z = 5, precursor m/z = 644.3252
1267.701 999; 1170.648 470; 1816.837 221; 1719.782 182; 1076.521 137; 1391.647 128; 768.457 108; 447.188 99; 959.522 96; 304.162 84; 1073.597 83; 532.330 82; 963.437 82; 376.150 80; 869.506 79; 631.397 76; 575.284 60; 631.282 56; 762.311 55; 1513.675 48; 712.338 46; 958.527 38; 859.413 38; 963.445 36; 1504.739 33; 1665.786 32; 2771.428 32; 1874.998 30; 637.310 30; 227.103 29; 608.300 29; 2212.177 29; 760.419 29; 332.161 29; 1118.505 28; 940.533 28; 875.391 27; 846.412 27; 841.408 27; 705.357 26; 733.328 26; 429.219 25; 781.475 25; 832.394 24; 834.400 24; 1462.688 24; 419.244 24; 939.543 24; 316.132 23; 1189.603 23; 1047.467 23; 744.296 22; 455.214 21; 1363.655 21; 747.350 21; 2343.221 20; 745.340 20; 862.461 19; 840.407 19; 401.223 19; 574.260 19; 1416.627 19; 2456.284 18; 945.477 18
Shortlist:
1. DPYAPSMIMVTHHVEEIPPGFTHVLMIR (confidence 0.99)
Modified residues: none; Formula: C146H225N37O39S3; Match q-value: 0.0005; Source protein: ABC transporter ATP-binding protein YlmA (ylmA2, A0ABY3Z927); Protein's organism: Streptomyces rimosus; Order not fixed by the main ion series: D1-Y3, P5-M7, V10-H12, H13-I17, G20-F21, M26-R28
Interpreted peaks: [(419.244, "y3"), (532.330, "y4"), (631.397, "y5"), (768.457, "y6"), (869.506, "y7"), (1073.597, "y9"), (1170.648, "y10"), (1267.701, "y11"), (1874.998, "y16"), (2212.177, "y19"), (2343.221, "y20"), (2456.284, "y21"), (2771.428, "y24"), (376.150, "b3"), (447.188, "b4"), (762.311, "b7"), (875.391, "b8"), (316.132, "internal PSM"), (332.161, "internal PYA"), (429.219, "internal PSMI"), (637.310, "internal PPGFTH")]

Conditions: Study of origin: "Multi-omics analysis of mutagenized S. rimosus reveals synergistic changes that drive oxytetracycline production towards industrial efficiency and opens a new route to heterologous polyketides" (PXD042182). The biological source of the sample is Streptomyces rimosus subsp. rimosus. Multi-omics comparison of wild-type Streptomyces rimosus with a classical-mutagenesis oxytetracycline hyperproducer, and a derivative in which the oxytetracycline cluster was deleted, grown in mannitol minimal medium. Label-free proteomes were taken during the oxytetracycline production phase (24 h) in biological triplicates. The runs here are MaxQuant peak-list partitions that each contain spectra from all samples. Experimental condition: material: cells. Digestion protease: trypsin. Data were collected on Q Exactive HF. The peak lists were processed by MaxQuant, which moves fragments of known charge to their 1+ m/z.